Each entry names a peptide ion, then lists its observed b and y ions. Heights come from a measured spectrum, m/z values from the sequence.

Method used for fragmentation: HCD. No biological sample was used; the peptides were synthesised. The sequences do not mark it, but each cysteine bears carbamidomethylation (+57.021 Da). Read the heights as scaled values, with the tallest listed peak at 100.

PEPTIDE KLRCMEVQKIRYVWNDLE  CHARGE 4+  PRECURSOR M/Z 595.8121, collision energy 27
148.060 33 y1+
261.145 5 y2+
459.238 2 b7++
523.268 2 b8++
568.985 3 b13+++
587.315 5 b9++
631.011 4 b14+++
669.026 6 b15+++
707.368 100 b16+++
721.908 1 b11++
745.063 12 b17+++
852.974 4 b13++
1060.548 8 b16++

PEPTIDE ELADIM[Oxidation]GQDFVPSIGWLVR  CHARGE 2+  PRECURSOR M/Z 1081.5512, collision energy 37
175.119 10 y1+
243.134 6 b2+
274.187 2 y2+
387.271 4 y3+
429.198 10 b4+
630.372 16 y5+
830.488 5 y7+
927.541 100 y8+
1026.609 13 y9+
1173.678 21 y10+
1288.705 16 y11+
1416.763 3 y12+
1473.785 24 y13+
1620.820 2 y14+

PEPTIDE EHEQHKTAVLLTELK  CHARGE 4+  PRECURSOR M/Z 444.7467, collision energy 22
147.113 5 y1+
245.647 9 y4++
260.197 16 y2+
267.109 4 b2+
302.189 15 y5++
354.177 4 b9+++
358.731 5 y6++
389.239 8 y3+
391.872 16 b10+++
396.151 2 b3+
429.567 6 b11+++
463.249 1 b12+++
481.228 3 b8++
490.287 100 y4+
506.263 1 b13+++
530.762 49 b9++
587.304 86 b10++
603.371 62 y5+
643.846 8 b11++
661.269 1 b5+
716.455 9 y6+
789.364 1 b6+

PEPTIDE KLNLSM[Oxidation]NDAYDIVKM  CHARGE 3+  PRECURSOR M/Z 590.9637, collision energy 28
150.058 61 y1+
242.186 13 b2+
278.153 76 y2+
356.229 15 b3+
377.222 38 y3+
384.702 18 y6++
466.729 66 b8++
469.313 39 b4+
490.306 21 y4+
502.247 24 b9++
556.345 23 b5+
605.333 93 y5+
641.293 17 b11++
703.381 25 b6+
768.396 100 y6+
817.424 14 b7+
839.433 50 y7+
932.451 28 b8+
954.460 11 y8+
1003.488 38 b9+
1281.578 13 b11+

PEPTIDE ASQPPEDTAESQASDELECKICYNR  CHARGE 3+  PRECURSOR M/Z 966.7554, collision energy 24
159.076 3 b2+
287.135 7 b3+
384.188 6 b4+
612.256 5 y4+
628.300 3 y9++
692.821 2 y10++
725.340 3 y5+
829.369 3 y13++
936.914 6 y15++
1001.436 9 y16++
1026.438 2 b10+
1036.954 10 y17++
1087.463 9 b20++
1087.478 9 y18++
1144.992 8 y19++
1209.513 4 y20++
1258.039 33 y21++
1306.566 100 y22++
1362.574 4 b24++
1384.635 2 y10+